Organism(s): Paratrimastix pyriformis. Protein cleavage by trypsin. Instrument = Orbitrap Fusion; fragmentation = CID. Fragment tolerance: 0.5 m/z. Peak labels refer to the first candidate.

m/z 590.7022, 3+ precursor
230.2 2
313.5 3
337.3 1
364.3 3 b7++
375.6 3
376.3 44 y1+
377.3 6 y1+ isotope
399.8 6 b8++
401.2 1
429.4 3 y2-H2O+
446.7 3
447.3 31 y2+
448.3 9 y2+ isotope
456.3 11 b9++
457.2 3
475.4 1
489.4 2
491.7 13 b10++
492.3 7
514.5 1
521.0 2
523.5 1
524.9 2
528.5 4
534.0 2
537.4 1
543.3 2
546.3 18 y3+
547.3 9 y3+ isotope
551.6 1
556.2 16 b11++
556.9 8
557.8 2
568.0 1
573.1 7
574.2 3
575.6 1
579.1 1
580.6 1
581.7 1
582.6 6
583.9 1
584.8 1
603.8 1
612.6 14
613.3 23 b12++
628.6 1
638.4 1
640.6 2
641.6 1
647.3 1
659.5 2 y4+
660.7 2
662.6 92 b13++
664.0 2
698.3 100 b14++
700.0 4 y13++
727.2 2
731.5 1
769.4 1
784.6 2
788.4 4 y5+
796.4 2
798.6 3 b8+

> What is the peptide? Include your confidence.
[TMT6plex]-AAAAAAAALAELVAK[TMT6plex] (99%)

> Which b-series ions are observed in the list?
b7, b8, b9, b10, b11, b12, b13 and b14.

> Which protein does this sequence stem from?
RRM domain-containing protein (PAPYR_1547, A0ABQ8UUV6), residues 117 to 131.

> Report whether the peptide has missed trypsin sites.
It has none.

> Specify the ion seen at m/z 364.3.
The signal at m/z 364.3 is annotated b7++: the first 7 residues (AAAAAAA), charge 2+.